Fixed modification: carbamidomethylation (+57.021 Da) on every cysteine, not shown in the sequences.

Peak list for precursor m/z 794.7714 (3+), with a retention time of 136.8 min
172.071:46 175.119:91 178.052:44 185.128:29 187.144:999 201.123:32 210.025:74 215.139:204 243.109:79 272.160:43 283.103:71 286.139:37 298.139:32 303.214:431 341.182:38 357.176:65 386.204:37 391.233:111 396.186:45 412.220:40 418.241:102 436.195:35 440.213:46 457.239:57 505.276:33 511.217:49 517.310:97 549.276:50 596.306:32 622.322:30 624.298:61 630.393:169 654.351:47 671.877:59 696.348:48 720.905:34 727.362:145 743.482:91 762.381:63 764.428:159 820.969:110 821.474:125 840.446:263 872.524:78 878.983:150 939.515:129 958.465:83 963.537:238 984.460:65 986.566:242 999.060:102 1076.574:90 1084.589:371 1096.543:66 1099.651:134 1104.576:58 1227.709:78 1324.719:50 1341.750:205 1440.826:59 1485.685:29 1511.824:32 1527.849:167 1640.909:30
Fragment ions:
m/z 175.119: y1 +R
m/z 303.214: y2 +K
m/z 418.241: y3 +D
m/z 517.310: y4 +V
m/z 630.393: y5 +I
m/z 743.482: y6 +I
m/z 872.524: y7 +E
m/z 986.566: y8 +N
m/z 1099.651: y9 +L
m/z 1227.709: y10 +Q
m/z 1341.750: y11 +N
m/z 1440.826: y12 +V
m/z 720.905: y12 2+
m/z 1527.849: y13 +S
m/z 764.428: y13 2+
m/z 820.969: y14 2+ +I
m/z 963.537: y17 2+ +GLD
m/z 999.060: y18 2+ +A
m/z 1084.589: y20 2+ +GN
m/z 215.139: b2 +TI
m/z 272.160: b3 +G
m/z 386.204: b4 +N
m/z 457.239: b5 +A
m/z 1324.719: y11-NH3
m/z 440.213: b5-NH3
m/z 187.144: a2
m/z 172.071: internal GN
m/z 201.123: internal IS
m/z 243.109: internal NQ
m/z 286.139: internal GLD
m/z 357.176: internal LNE
m/z 821.474: y14 2+ 13C
Putative peptide: TIGNAGLDISVNQLNEIIVDKR - 0.99
PTMs: none | Precursor mass error: +0.4 ppm | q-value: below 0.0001 | Protein: Vitellogenin-2 (vit-2, P05690) | Location: 514-535 | Precursor neutral mass: 2381.292 Da | Order not shown by the fragments: T1-I2, G6-D8

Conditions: Source organism: Caenorhabditis elegans. The protease here was trypsin. For these measurements the instrument was Q Exactive.